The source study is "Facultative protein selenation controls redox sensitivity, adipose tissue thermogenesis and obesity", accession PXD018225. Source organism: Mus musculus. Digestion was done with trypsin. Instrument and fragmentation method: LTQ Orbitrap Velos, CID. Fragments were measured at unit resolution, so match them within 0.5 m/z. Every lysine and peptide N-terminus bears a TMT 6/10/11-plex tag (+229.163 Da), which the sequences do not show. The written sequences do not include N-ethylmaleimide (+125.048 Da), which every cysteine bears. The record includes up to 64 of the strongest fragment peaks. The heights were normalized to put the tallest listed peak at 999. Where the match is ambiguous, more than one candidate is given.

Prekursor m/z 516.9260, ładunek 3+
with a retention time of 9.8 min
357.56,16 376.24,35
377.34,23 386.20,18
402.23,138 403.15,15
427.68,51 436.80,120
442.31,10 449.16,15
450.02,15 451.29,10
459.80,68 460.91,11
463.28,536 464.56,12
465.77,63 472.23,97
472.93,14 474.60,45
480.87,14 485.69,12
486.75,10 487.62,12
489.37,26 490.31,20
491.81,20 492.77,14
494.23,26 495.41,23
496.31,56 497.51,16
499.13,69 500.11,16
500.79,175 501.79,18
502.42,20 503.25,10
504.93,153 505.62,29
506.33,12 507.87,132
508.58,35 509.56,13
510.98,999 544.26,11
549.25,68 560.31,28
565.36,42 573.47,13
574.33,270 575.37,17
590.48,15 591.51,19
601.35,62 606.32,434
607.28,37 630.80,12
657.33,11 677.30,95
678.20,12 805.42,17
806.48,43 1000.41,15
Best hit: GSP[Oxidation]GGP[Oxidation]GTAGFP[Oxidation]GGR - 70%
Measured neutral mass: 1547.756 Da
Peak labels: 402.23 y4, 403.15 y4 M+1, 427.68 b8-H2O++, 436.80 b8++, 463.28 b9-H2O++, 465.77 y10-H2O++, 472.23 b9++, 491.81 b10-H2O++, 494.23 y11-H2O++, 500.79 b10++, 510.98 parent-H2O+++, 549.25 y5, 565.36 b11-H2O++, 574.33 b11++, 601.35 b5, 606.32 y6, 607.28 y6 M+1, 677.30 y7, 678.20 y7 M+1